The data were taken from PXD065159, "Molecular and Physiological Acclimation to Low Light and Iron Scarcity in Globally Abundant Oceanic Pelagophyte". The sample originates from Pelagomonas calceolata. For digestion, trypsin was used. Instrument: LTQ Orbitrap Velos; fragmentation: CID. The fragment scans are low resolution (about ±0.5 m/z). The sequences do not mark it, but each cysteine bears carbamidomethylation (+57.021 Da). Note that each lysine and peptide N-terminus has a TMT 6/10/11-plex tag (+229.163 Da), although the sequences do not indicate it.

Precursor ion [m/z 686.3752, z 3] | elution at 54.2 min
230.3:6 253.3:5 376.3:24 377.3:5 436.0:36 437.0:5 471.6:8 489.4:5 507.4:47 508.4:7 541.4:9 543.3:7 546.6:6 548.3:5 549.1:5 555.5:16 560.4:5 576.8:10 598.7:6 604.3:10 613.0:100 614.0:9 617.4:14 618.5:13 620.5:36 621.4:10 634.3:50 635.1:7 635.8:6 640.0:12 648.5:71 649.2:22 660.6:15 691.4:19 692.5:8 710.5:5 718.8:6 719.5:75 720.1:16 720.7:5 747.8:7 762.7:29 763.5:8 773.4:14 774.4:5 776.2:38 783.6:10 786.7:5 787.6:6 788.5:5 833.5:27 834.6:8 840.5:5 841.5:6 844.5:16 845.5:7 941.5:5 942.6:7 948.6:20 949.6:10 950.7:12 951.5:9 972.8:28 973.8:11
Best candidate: TEAEIAQHDAAALMK
Estimated confidence: very high, 99%
PTMs: only the fixed ones
Chemical formula: C83[13C]8H151N21[15N]2O28S
Cleavages seen: 11 of 14
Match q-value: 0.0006
Protein's organism: Pelagomonas calceolata
Peak identities:
230.3 6 ?
253.3 5 ?
376.3 24 y1
377.3 5 y1 isotope
436.0 36 ?
437.0 5 ?
471.6 8 ?
489.4 5 y2-18
507.4 47 y2
508.4 7 y2 isotope
541.4 9 ?
543.3 7 y8^2
546.6 6 ?
548.3 5 ?
549.1 5 ?
555.5 16 b8^2
560.4 5 ?
576.8 10 y14^3
598.7 6 ?
604.3 10 ?
613.0 100 b9^2
614.0 9 ?
617.4 14 ?
618.5 13 ?
620.5 36 y3
621.4 10 y3 isotope
634.3 50 ?
635.1 7 ?
635.8 6 ?
640.0 12 ?
648.5 71 b10^2
649.2 22 ?
660.6 15 ?
691.4 19 y4
692.5 8 y4 isotope
710.5 5 ?
718.8 6 ?
719.5 75 b12^2
720.1 16 ?
720.7 5 ?
747.8 7 ?
762.7 29 ?
763.5 8 ?
773.4 14 b5
774.4 5 b5 isotope
776.2 38 b13^2
783.6 10 ?
786.7 5 ?
787.6 6 ?
788.5 5 ?
833.5 27 y6
834.6 8 y6 isotope
840.5 5 ?
841.5 6 b14^2
844.5 16 b6
845.5 7 b6 isotope
941.5 5 ?
942.6 7 ?
948.6 20 y7
949.6 10 y7 isotope
950.7 12 ?
951.5 9 ?
972.8 28 ?
973.8 11 ?